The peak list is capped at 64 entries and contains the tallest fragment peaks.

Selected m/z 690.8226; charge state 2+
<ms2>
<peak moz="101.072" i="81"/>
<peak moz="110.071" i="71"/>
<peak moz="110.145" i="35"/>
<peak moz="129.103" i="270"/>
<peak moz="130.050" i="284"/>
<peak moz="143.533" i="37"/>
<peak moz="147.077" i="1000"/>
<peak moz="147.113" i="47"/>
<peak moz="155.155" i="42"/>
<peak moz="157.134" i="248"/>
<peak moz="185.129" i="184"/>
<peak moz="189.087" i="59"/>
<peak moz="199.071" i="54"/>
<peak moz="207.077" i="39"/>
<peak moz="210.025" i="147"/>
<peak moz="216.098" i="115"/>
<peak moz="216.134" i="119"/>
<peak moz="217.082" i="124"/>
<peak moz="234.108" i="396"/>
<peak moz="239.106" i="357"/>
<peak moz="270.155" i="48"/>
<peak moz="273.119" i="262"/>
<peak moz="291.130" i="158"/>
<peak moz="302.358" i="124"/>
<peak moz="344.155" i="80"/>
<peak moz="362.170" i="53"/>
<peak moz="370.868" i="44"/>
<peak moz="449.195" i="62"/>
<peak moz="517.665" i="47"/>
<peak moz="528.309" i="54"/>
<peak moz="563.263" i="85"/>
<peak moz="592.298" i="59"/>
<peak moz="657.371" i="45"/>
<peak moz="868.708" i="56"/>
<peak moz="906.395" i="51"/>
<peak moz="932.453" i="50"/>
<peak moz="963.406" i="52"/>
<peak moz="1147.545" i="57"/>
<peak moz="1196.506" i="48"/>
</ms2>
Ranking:
#1 ALSKQEM(ox)QSAGSQ - secure
Mods: oxidation on M7; Formula: C54H93N17O23S; Monoisotopic mass: 1379.6351 Da; Bond coverage: 7 of 12; Taxon: Homo sapiens; Observed mass: 1379.631 Da; Peptide ends: one end was not made by the enzyme
Fragment matches: 101.072 Imm-Q; 130.050 y1-NH3+; 147.077 y1+; 157.134 a2+; 185.129 b2+; 216.098 y2-H2O+; 216.134 internal-SK; 217.082 y2-NH3+; 234.108 y2+; 273.119 y3-H2O+; 291.130 y3+; 344.155 y4-H2O+; 362.170 y4+; 449.195 y5+; 528.309 b5+; 932.453 b8+; 1147.545 b11+; 1196.506 y11+

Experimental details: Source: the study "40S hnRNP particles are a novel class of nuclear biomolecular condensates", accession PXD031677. Organism of origin: Homo sapiens. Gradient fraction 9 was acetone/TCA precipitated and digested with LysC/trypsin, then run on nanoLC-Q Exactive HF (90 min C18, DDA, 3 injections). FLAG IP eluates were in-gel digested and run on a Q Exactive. Proteolysis: trypsin.